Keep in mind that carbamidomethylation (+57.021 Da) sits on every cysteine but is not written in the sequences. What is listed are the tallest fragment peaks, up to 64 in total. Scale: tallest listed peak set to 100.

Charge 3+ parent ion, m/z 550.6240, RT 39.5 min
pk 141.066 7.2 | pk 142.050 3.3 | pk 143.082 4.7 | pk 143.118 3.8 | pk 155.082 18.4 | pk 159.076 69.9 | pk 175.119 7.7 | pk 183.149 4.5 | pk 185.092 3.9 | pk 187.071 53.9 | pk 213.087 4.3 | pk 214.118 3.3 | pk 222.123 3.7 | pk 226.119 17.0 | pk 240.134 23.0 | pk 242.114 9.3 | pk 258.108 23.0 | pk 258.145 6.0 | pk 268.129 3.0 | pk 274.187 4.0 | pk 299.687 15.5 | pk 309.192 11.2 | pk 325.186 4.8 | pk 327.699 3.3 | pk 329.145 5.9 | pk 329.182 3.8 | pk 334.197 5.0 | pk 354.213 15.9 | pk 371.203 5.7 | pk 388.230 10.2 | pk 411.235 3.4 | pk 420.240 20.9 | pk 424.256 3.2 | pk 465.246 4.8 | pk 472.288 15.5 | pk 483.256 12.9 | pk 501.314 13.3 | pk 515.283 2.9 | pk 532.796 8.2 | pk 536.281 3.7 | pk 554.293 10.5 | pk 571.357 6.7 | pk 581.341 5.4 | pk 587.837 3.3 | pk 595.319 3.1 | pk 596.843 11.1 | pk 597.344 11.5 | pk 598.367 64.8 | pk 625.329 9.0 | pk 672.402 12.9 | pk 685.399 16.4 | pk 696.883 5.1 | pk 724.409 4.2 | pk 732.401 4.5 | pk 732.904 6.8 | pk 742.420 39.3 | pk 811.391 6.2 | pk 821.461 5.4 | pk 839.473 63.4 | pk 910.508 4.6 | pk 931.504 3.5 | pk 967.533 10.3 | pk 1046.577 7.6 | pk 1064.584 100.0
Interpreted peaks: y1 +R = 175.119, y2 +V = 274.187, y3 +N = 388.230, y4 +L = 501.314, y5 +P = 598.367, y5(2+) = 299.687, y6 +S = 685.399, y7 +G = 742.420, y8 +P = 839.473, y8(2+) = 420.240, y9 +A = 910.508, y10 +G = 967.533, y11 +P = 1064.584, y11(2+) = 532.796, y12(2+) +K = 596.843, y14(2+) +AE = 696.883, y15(2+) +A = 732.401, b2 +DA = 187.071, b3 +A = 258.108, b4 +A = 329.145, b9 = 811.391, y3-NH3 = 371.203, y5-NH3 = 581.341, y6-H2O(2+) = 334.197, y7-H2O = 724.409, y8-H2O = 821.461, y8-H2O(2+) = 411.235, y11-H2O = 1046.577, y12-H2O(2+) = 587.837, a2 = 159.076, internal AA = 143.082, internal PG = 155.082, internal SP = 185.092, internal NV = 214.118, internal PGA = 226.119, internal EK-H2O = 240.134, internal PGS = 242.114, internal EK = 258.145, internal PLN = 325.186, internal AEK = 329.182, internal KPGA = 354.213, internal PLNV = 424.256, y12(2+)+i = 597.344, y15(2+)+i = 732.904
Ranking: {"DAAAEKPGAPGSPLNVR": 0.99}
Formula: C70H116N22O24; Monoisotopic mass: 1648.8533 Da; Explained intensity: 85%; Taxon: Mus musculus; Observed mass: 1648.850 Da; Stretches of unproven order: D1-A2

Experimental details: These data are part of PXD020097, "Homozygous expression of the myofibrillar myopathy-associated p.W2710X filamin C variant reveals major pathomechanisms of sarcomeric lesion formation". The biological material was derived from Mus musculus. The sample: material: soleus muscle fiber sarcoplasm, laser-microdissected; extract: tryptic digest. The digestion used trypsin. Spectra from Q Exactive.